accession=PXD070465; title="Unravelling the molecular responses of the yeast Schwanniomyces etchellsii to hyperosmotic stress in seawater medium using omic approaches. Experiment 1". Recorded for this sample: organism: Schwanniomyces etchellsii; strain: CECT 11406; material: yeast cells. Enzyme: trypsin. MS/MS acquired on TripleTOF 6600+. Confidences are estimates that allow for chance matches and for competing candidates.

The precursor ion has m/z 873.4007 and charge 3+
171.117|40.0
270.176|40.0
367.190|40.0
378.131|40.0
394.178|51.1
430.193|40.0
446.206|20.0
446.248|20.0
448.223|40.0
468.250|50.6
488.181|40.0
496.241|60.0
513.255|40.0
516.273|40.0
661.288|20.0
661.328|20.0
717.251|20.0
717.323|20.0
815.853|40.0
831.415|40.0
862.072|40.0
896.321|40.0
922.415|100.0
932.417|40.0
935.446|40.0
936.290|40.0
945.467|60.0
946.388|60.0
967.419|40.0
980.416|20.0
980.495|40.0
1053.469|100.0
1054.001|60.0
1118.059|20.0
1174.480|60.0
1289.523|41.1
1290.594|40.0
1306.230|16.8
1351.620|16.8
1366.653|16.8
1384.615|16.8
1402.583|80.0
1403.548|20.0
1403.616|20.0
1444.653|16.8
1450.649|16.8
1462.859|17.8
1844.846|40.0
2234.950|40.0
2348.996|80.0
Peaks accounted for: 270.176 = b3, 367.190 = b4-NH3, 394.178 = y3, 496.241 = b5-NH3, 717.323 = y5, 815.853 = y13 2+, 922.415 = y16 2+, 946.388 = y7, 1053.469 = y18 2+, 1174.480 = y9, 1289.523 = y10, 1384.615 = y11-H2O, 1402.583 = y11, 2234.950 = y19, 2348.996 = y20
Possible identities:
#1 GLVNEFDGGVEVLDDLNDHWC[+57.0215]SK, probability 0.99
Modifications: carbamidomethylation on C21
Precursor mass error: +1.8 ppm
Share of listed intensity explained: 42%
Bonds covered: 11 of 22
Measured neutral mass: 2617.180 Da
Residues whose order the peaks leave open: G1-V3, F6-D7, G8-V10, E11-V12, D15-L16, N17-D18, H19-W20, C21-K23